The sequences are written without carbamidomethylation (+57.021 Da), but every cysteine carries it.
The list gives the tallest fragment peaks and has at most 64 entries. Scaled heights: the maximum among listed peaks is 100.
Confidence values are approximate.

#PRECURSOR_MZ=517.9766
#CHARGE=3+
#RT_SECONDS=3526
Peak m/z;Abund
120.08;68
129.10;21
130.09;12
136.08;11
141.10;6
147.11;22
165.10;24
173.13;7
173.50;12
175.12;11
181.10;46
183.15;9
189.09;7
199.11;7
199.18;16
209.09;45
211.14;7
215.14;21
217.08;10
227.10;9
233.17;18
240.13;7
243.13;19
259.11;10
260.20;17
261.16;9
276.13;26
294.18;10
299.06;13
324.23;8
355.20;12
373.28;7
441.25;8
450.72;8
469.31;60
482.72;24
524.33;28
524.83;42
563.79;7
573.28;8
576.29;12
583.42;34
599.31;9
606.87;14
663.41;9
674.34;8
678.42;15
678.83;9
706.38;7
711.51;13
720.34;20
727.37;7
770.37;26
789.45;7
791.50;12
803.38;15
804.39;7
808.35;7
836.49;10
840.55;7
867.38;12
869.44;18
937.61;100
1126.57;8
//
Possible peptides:
* EPIFQPEKPIILK 99%
Modifications: none
Monoisotopic mass: 1550.9072 Da
Share of listed intensity explained: 56%
Bonds covered: 9 of 12
Source protein: Cytochrome P450 3A25 (Cyp3a25, O09158)
Residues: 480-492
Measured neutral mass: 1550.908 Da
Order not shown by the fragments: E1-P2, F4-Q5, P9-I10
Assigned peaks: 120.08: imm F, 129.10: y1-H2O, 130.09: y1-NH3, 147.11: y1, 183.15: internal-PI-CO, 199.11: a2, 209.09: b2-H2O, 211.14: internal-PI, 227.10: b2, 233.17: internal-IF-CO, 260.20: y2, 261.16: internal-IF, 276.13: internal-FQ, 324.23: internal-PII, 355.20: internal-PEK, 373.28: y3, 469.31: y8^2+, 524.33: y9-H2O^2+, 524.83: y9-NH3^2+, 583.42: y5, 606.87: y10^2+, 663.41: y11^2+, 678.42: internal-PEKPII, 711.51: y6, 840.55: y7, 937.61: y8
Probably co-isolated: LEIAGTVVGHWAGSR, 3+, precursor 518.28. Ions: 175.12: y1, 243.13: b2, 576.29: y5, 770.37: y7, 869.44: y8, 1126.57: y11

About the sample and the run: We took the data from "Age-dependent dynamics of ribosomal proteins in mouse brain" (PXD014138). This one is from Mus musculus. Experimental condition: strain: CD-1 IGS. The protease used was trypsin. Tandem mass spectra were obtained on Orbitrap Fusion.